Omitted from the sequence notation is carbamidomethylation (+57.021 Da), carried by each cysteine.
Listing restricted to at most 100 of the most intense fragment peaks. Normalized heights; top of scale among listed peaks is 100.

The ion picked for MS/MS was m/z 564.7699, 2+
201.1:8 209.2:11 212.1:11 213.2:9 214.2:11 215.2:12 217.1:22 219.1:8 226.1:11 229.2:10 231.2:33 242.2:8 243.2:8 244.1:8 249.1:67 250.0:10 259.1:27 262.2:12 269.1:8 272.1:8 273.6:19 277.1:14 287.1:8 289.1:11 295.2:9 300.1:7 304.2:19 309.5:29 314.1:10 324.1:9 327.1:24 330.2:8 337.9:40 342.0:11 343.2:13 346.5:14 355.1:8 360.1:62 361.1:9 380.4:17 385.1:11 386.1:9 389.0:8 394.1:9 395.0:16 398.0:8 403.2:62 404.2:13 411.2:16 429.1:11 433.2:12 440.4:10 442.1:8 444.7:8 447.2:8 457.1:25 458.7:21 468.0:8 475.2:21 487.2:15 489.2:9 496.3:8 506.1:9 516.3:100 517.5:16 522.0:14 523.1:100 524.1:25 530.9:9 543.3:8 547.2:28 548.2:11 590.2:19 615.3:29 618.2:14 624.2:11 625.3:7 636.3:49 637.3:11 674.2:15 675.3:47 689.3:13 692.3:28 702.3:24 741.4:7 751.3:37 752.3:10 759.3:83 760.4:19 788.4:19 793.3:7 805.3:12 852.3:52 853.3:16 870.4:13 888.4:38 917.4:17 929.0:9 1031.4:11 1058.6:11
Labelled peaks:
249.1,a2
262.2,y4++
277.1,b2
289.1,y2
360.1,y3
361.1,y3 M+1
506.1,y4-NH3
523.1,y4
524.1,y4 M+1
636.3,y5
637.3,y5 M+1
741.4,a6
751.3,y6
752.3,y6 M+1
852.3,y7
853.3,y7 M+1
Match: EFTDLYANR
Assignment confidence: very high
Mods: none
Elemental formula: C50H73N13O17
Monoisotopic mass: 1127.5247 Da
Intensity explained: 26%
Bonds covered: 6 of 8
Protein: Plipastatin synthase subunit D (ppsD, P94459)
Location: 1188-1196
Protein's organism: Bacillus subtilis
Residues whose order the peaks leave open: E1-F2, N8-R9

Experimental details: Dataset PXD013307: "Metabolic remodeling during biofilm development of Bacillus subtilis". The specimen is from Bacillus subtilis subsp. subtilis NCIB 3610 = ATCC 6051 = DSM 10. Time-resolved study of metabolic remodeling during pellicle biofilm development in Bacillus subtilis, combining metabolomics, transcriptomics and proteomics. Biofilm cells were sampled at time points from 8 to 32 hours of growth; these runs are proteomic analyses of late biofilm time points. Proteins were digested with trypsin. Note that fragmentation was by HCD. Fragment tolerance: 0.5 m/z.